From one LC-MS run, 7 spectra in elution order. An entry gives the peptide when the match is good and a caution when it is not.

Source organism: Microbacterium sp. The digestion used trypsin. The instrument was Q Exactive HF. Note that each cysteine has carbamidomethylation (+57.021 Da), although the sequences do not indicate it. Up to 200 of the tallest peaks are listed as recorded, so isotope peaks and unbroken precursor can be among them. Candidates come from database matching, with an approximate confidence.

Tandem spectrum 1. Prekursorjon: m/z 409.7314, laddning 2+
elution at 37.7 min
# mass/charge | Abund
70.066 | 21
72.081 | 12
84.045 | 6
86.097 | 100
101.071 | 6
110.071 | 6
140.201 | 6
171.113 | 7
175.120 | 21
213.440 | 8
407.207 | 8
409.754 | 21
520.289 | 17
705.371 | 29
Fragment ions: 84.045 Q-17 immonium | 86.097 L/I immonium | 101.071 Q immonium | 171.113 b2 | 175.120 y1 | 407.207 y3 | 520.289 y4 | 705.371 y6
Peptide call: IGQLTMR
ID confidence: almost certain
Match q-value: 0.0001; Precursor neutral mass: 817.448 Da

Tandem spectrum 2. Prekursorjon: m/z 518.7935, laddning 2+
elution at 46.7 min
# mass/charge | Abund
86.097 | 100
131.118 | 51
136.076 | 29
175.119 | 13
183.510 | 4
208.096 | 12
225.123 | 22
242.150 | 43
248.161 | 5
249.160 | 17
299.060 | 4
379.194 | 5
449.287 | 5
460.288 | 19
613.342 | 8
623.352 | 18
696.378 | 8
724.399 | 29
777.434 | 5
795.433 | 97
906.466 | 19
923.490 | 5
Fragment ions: 86.097 L/I immonium | 136.076 Y immonium | 175.119 y1 | 225.123 b2-17 | 242.150 b2 | 460.288 y4 | 623.352 y5 | 724.399 y6 | 795.433 y7 | 906.466 y8-17 | 923.490 y8
Peptide call: LQATYALTR
ID confidence: almost certain
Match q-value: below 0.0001; Precursor neutral mass: 1035.572 Da

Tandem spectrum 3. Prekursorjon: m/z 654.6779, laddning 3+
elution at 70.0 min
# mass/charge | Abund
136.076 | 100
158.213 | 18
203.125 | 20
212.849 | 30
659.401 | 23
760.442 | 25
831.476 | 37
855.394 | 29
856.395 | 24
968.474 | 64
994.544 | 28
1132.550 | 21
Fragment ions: 136.076 Y immonium | 659.401 y5 | 760.442 y6 | 831.476 y7 | 855.394 b8 | 856.395 b8 13C | 968.474 b9 | 994.544 y8
Peptide call: DSNERVPGIYATGWIKR
ID confidence: highly likely
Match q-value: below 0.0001; Precursor neutral mass: 1961.012 Da

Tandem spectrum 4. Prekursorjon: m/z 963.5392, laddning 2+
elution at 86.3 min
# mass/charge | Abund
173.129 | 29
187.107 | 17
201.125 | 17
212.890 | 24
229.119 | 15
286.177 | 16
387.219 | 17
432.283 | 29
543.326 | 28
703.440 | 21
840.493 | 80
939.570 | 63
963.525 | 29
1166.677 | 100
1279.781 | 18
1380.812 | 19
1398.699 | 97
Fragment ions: 173.129 a2 | 201.125 b2 | 286.177 int(TAL) | 432.283 y4 | 703.440 y7 | 840.493 y8 | 939.570 y9 | 1166.677 y11 | 1279.781 y12 | 1380.812 y13
Peptide call: SLGSSNTINIVHATVTALK
ID confidence: highly likely
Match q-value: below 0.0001; Precursor neutral mass: 1925.064 Da

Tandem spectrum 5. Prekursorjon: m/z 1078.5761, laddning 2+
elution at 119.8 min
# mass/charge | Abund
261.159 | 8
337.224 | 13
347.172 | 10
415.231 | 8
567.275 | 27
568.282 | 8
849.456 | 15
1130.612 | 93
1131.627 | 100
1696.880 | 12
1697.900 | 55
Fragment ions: 261.159 b2 | 347.172 int(FAGA) | 567.275 int(PGPLSD) | 568.282 int(PGPLSD) 13C | 1130.612 y10 | 1696.880 y16
Peptide call: LFAGAPGPLSDPGEIDFVVVR
ID confidence: about even
Precursor neutral mass: 2155.138 Da

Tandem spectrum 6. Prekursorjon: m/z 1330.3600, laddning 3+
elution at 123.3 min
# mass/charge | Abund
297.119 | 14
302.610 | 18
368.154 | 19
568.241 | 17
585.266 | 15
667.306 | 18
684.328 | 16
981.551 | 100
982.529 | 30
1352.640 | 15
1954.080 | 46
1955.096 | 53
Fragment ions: 297.119 b3-17 | 368.154 b4-17 | 568.241 b6-17 | 585.266 b6 | 667.306 b7-17 | 684.328 b7 | 981.551 y9 | 1954.080 y18 | 1955.096 y18 13C
Peptide call: QANAEAVPEVEADAAELEVVPGIHLIQVDPNTIVANPR
ID confidence: about even
Precursor neutral mass: 3988.058 Da

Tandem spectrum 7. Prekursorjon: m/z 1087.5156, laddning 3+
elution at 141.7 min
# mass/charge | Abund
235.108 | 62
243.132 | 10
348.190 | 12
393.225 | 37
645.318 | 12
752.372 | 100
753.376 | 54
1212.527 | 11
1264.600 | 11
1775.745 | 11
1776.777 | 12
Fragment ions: 235.108 b2 | 243.132 int(LE) | 348.190 b3 | 393.225 y3 | 752.372 y6 | 753.376 y6 13C | 1212.527 y10
Peptide call: AYLESVAPDLLERVEAYEDETDPFDAFR
ID confidence: about even
Precursor neutral mass: 3259.525 Da